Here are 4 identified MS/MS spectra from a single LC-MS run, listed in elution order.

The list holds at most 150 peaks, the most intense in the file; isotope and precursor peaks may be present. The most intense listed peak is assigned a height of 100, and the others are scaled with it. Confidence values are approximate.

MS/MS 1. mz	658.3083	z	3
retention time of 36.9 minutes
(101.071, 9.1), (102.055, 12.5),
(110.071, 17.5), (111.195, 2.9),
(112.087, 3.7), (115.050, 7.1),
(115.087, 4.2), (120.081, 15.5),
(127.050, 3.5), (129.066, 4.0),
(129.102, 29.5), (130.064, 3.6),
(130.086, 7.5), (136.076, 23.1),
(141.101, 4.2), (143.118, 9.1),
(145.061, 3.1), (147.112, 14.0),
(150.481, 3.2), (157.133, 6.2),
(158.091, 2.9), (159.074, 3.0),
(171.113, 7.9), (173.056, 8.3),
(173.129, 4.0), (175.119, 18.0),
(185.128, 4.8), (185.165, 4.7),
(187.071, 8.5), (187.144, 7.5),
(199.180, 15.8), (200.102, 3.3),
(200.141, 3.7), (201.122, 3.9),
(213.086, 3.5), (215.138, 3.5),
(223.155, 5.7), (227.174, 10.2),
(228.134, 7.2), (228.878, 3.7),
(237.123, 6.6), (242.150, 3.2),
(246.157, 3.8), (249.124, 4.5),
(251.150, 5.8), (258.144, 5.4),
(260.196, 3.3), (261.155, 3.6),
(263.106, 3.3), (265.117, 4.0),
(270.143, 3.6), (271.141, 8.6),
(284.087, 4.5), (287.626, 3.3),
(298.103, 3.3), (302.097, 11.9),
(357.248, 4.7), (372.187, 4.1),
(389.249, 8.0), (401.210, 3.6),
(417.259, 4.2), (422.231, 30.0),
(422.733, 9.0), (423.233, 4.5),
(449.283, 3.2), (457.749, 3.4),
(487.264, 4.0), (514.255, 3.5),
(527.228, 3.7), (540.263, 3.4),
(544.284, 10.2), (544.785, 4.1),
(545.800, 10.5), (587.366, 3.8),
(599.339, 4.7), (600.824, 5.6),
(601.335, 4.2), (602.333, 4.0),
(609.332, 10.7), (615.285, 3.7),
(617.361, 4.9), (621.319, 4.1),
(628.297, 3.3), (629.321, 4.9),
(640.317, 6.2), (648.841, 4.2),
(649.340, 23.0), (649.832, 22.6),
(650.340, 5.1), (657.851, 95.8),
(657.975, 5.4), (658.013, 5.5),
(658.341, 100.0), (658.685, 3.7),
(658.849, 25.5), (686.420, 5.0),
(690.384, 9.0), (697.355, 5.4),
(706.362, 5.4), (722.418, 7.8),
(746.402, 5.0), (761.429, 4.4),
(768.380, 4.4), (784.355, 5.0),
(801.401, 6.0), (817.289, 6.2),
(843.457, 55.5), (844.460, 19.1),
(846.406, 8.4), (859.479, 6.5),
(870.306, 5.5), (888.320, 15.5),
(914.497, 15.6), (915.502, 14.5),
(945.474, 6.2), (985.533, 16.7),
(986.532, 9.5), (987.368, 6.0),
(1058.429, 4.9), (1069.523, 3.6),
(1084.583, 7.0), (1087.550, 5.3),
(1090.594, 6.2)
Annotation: 147.112 y1 +K, 389.249 y2 +K[+114.0429], 617.361 y4 +EV, 746.402 y5 +E, 843.457 y6 +P, 422.231 y6 2+, 914.497 y7 +A, 457.749 y7 2+, 985.533 y8 +A, 1084.583 y9 +V, 173.056 b2 +DG, 302.097 b3 +E, 817.289 b8, 888.320 b9 +A, 1058.429 b11 +VA, 129.102 y1-H2O, 130.086 y1-NH3, 284.087 b3-H2O, 870.306 b9-H2O, 145.061 a2, 657.975 prec 3+, 242.150 AAV internal, 697.355 PEEVK[+114.0429] internal, 102.055 imm. E, 422.733 y6 2+ 13C, 423.233 y6 2+ 13C2, 844.460 y6 13C, 915.502 y7 13C, 986.532 y8 13C
Candidate: DGEEGEEAAVAAPEEVK[+114.0429]K at M+1
Certainty: 99%
Calculated mass: 1970.9069 Da | Protein match: Small ribosomal subunit protein eS8z (RPS8A, Q93VG5) | Residues: 135-152 | Residues whose order the peaks leave open: D1-G2, E4-A8, E15-V16

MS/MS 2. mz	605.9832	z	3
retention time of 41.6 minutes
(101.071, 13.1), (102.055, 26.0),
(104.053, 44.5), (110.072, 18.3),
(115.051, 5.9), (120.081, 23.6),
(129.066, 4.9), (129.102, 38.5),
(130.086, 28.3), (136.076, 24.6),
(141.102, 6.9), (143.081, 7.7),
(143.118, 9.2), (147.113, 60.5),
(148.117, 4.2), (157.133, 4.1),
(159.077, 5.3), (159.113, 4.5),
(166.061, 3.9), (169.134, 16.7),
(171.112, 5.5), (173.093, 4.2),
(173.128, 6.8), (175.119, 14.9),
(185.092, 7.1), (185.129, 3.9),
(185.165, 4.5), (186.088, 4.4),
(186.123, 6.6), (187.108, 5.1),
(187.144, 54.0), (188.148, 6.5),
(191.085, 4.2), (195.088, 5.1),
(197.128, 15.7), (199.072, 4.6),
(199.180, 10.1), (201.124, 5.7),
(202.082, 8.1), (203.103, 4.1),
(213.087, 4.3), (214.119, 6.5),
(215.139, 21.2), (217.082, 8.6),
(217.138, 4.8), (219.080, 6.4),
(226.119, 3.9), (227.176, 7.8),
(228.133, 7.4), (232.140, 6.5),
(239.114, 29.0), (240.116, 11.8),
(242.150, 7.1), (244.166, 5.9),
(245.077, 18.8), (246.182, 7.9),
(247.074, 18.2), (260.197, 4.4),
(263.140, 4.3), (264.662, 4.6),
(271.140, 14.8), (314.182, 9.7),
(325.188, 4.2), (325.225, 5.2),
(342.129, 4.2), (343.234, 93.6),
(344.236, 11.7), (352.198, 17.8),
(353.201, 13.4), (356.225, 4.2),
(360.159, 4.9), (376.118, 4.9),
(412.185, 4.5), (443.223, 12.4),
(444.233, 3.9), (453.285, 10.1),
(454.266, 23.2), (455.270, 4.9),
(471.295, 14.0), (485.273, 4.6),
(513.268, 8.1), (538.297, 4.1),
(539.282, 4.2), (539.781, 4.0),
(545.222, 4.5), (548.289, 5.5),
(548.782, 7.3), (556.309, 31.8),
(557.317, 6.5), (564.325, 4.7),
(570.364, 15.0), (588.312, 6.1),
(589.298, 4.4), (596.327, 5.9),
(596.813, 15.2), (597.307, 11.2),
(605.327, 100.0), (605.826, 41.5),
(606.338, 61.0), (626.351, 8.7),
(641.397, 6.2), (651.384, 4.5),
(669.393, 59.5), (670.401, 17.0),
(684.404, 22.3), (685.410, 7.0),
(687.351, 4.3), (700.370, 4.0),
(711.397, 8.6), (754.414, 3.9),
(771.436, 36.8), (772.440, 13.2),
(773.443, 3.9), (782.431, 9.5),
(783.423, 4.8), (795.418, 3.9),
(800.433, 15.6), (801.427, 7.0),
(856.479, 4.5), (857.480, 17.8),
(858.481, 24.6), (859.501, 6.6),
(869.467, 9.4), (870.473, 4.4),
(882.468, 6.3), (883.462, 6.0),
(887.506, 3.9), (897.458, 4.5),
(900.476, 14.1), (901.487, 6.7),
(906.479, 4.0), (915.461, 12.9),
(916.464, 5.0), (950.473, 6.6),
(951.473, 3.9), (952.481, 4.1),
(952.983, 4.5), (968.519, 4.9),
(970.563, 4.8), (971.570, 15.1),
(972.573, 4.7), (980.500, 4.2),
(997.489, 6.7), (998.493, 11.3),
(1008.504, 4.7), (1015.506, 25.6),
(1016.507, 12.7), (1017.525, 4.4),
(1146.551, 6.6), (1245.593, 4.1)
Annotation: 147.113 y1 +K, 246.182 y2 +V, 343.234 y3 +P, 471.295 y4 +Q, 570.364 y5 +V, 684.404 y6 +N, 771.436 y7 +S, 900.476 y8 +E, 1015.506 y9 +D, 1146.551 y10 +M, 314.182 b2 +AK[+114.0429], 443.223 b3 +E, 556.309 b4 +I, 669.393 b5 +L, 800.433 b6 +M, 915.461 b7 +D, 129.102 y1-H2O, 130.086 y1-NH3, 325.225 y3-H2O, 453.285 y4-H2O, 454.266 y4-NH3, 754.414 y7-NH3, 882.468 y8-H2O, 997.489 y9-H2O, 538.297 b4-H2O, 539.282 b4-NH3, 651.384 b5-H2O, 897.458 b7-H2O, 641.397 a5, 772.440 a6, 169.134 PV-CO internal, 186.123 NV-CO internal, 197.128 PV internal, 199.072 ES-H2O internal, 199.180 IL-CO internal, 202.082 SN internal, 214.119 NV internal, 217.082 ES internal, 219.080 MD-CO internal, 226.119 QP internal, 227.176 IL internal, 228.133 VQ internal, 245.077 DE internal, 247.074 MD internal, 325.188 VQP internal, 360.159 LMD internal, 376.118 MDE internal, 485.273 K[+114.0429]EI internal, 101.071 imm. Q, 102.055 imm. E, 104.053 imm. M, 148.117 y1 13C, 344.236 y3 13C, 455.270 y4-NH3 13C, 557.317 b4 13C, 670.401 b5 13C, 685.410 y6 13C, 773.443 a6 13C, 901.487 y8 13C, 916.464 b7 13C, 998.493 y9-H2O 13C, 1016.507 y9 13C
Candidate: AK[+114.0429]EILMDESNVQPVK at M+1
Certainty: 99%
Calculated mass: 1813.9244 Da | Residues whose order the peaks leave open: A1-K2

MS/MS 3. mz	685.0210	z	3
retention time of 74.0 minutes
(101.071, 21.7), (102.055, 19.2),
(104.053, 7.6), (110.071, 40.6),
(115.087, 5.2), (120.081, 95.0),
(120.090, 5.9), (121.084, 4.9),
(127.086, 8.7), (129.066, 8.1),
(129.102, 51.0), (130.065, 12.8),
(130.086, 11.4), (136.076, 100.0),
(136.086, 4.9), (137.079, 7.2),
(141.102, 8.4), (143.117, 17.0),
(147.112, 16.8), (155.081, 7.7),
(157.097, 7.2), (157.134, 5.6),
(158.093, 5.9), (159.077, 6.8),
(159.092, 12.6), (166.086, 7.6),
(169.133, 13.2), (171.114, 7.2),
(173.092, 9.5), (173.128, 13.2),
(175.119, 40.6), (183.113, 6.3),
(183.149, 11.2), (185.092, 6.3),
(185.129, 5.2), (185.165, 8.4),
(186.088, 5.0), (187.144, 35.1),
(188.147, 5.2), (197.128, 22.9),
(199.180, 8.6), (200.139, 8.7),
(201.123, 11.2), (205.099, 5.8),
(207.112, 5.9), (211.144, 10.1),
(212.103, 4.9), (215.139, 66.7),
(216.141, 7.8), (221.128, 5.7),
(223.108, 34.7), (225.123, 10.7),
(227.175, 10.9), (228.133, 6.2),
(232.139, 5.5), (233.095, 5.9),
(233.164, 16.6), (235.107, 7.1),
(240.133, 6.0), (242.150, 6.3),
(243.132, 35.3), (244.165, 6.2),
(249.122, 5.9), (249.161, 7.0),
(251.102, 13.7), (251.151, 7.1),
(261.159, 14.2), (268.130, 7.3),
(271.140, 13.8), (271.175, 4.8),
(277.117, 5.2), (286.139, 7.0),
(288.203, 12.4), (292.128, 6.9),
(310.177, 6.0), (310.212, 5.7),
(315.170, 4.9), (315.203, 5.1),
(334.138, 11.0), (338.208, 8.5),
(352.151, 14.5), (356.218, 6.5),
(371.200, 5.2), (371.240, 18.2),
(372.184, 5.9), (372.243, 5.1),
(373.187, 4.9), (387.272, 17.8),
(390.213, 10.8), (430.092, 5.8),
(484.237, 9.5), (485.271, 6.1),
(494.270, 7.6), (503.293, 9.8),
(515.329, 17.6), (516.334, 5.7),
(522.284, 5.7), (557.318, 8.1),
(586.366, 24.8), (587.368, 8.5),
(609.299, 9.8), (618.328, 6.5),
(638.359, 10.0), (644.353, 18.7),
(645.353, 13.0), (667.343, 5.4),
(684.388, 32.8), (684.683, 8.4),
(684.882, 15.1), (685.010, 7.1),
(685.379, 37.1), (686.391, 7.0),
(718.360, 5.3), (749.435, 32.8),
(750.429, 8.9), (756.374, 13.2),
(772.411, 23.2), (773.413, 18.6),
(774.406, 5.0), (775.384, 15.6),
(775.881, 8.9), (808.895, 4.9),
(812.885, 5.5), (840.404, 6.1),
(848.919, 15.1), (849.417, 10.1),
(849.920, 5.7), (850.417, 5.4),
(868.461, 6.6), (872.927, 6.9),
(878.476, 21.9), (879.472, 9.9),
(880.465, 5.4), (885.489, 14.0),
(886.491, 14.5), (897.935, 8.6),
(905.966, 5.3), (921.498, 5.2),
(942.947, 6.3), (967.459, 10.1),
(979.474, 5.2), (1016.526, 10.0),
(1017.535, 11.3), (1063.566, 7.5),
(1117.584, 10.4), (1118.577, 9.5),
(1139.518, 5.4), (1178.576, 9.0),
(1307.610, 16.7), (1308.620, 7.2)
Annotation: 175.119 y1 +R, 288.203 y2 +L, 387.272 y3 +V, 515.329 y4 +Q, 586.366 y5 +A, 749.435 y6 +Y, 878.476 y7 +E, 1063.566 y9 +GQ, 1178.576 y10 +D, 1307.610 y11 +E, 775.384 y12 2+ +K[+114.0429], 848.919 y13 2+ +F, 243.132 b2 +EL, 356.218 b3 +I, 503.293 b4 +F, 158.093 y1-NH3, 271.175 y2-NH3, 840.404 y13-NH3 2+, 225.123 b2-H2O, 338.208 b3-H2O, 485.271 b4-H2O, 102.055 a1, 215.139 a2, 684.683 prec 3+, 186.088 GQ internal, 199.180 LI-CO internal, 200.139 QV-CO internal, 207.112 YA-CO internal, 227.175 LI internal, 228.133 QV internal, 233.164 IF-CO internal, 235.107 YA internal, 261.159 IF internal, 390.213 FK[+114.0429] internal, 101.071 imm. Q, 120.081 imm. F, 136.076 imm. Y, 121.084 imm. F 13C, 137.079 imm. Y 13C, 216.141 a2 13C, 516.334 y4 13C, 587.368 y5 13C, 775.881 y12 2+ 13C, 849.417 y13 2+ 13C, 849.920 y13 2+ 13C2, 850.417 y13 2+ 13C3, 879.472 y7 13C, 1308.620 y11 13C
Candidate: ELIFK[+114.0429]EDGQEYAQVLR at M+1
Certainty: 99%
Calculated mass: 2051.0324 Da | Residues whose order the peaks leave open: E1-L2, G8-Q9

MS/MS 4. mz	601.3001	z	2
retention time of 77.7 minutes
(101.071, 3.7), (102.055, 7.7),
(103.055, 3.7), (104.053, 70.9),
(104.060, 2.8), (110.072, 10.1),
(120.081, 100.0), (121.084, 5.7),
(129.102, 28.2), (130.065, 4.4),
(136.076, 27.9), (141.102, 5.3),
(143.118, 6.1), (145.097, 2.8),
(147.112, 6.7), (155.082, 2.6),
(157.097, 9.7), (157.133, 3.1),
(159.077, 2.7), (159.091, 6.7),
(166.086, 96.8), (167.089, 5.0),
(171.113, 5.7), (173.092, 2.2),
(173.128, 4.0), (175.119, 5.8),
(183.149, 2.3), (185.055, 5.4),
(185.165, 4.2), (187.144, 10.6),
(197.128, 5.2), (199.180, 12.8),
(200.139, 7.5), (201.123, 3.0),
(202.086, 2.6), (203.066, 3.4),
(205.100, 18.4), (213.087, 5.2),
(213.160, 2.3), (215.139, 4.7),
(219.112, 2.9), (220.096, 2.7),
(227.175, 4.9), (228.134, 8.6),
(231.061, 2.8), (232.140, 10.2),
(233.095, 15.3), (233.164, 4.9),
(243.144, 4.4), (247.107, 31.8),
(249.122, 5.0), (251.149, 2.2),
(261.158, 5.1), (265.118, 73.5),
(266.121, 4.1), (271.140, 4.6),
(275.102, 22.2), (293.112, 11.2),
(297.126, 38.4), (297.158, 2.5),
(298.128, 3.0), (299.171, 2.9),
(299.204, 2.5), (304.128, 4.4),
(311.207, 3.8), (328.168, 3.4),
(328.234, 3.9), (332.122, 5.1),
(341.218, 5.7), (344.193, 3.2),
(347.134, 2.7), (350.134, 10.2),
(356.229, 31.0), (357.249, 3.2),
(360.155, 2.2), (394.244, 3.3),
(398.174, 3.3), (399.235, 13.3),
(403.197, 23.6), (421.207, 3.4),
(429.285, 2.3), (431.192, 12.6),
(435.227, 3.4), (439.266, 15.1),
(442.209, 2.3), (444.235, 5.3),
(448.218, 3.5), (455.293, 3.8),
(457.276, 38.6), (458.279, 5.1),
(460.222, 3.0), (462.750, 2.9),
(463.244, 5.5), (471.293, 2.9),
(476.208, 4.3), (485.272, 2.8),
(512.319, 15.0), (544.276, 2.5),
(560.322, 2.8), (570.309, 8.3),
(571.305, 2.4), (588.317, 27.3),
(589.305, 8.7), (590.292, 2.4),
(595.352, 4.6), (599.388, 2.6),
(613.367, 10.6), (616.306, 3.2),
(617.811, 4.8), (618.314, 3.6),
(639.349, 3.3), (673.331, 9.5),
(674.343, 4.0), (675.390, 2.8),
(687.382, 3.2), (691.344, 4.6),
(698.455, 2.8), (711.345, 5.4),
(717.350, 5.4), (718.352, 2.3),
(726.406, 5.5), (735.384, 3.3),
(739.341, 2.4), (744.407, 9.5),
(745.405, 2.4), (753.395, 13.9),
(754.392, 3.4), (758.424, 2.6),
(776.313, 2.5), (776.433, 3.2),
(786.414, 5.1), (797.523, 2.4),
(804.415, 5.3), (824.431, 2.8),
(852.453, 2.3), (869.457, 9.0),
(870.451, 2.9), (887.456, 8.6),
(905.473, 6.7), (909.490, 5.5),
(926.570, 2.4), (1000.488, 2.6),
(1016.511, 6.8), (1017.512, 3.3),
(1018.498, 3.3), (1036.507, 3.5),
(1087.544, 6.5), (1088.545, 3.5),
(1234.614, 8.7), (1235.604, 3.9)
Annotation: 166.086 y1 +F, 297.126 y2 +M, 398.174 y3 +T, 753.395 y5 +K[+114.0429]L, 909.490 y7 +GV, 293.112 b2 +EY, 350.134 b3 +G, 691.344 b5 +VK[+114.0429], 804.415 b6 +L, 905.473 b7 +T, 1036.507 b8 +M, 735.384 y5-H2O, 275.102 b2-H2O, 332.122 b3-H2O, 431.192 b4-H2O, 673.331 b5-H2O, 786.414 b6-H2O, 887.456 b7-H2O, 444.235 b7-H2O 2+, 1018.498 b8-H2O, 102.055 a1, 265.118 a2, 776.433 a6, 129.102 GV-CO internal, 157.097 GV internal, 187.144 LT-CO internal, 197.128 LT-H2O internal, 205.100 TM-CO internal, 215.139 LT internal, 233.095 TM internal, 328.234 K[+114.0429]L-CO internal, 356.229 K[+114.0429]L internal, 399.235 GVK[+114.0429] internal, 439.266 K[+114.0429]LT-H2O internal, 455.293 VK[+114.0429]L internal, 457.276 K[+114.0429]LT internal, 512.319 GVK[+114.0429]L internal, 588.317 K[+114.0429]LTM internal, 104.053 imm. M, 120.081 imm. F, 136.076 imm. Y, 121.084 imm. F 13C, 167.089 y1 13C, 266.121 a2 13C, 298.128 y2 13C, 458.279 K[+114.0429]LT internal 13C, 754.392 y5 13C
Candidate: EYGVK[+114.0429]LTMF
Certainty: 99%
Calculated mass: 1200.5849 Da | Residues whose order the peaks leave open: E1-Y2

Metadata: The origin of the sample is Arabidopsis thaliana. The sample: material: seedling; treatment: dexamethasone (DEX); dose: 10 uM; time: 6 h; medium: Murashige and Skoog medium; extract: ubiquitin remnant (K-ε-GG) peptide immunoprecipitation. The peptides result from digestion with trypsin. Which instrument and fragmentation? Q Exactive Plus and HCD.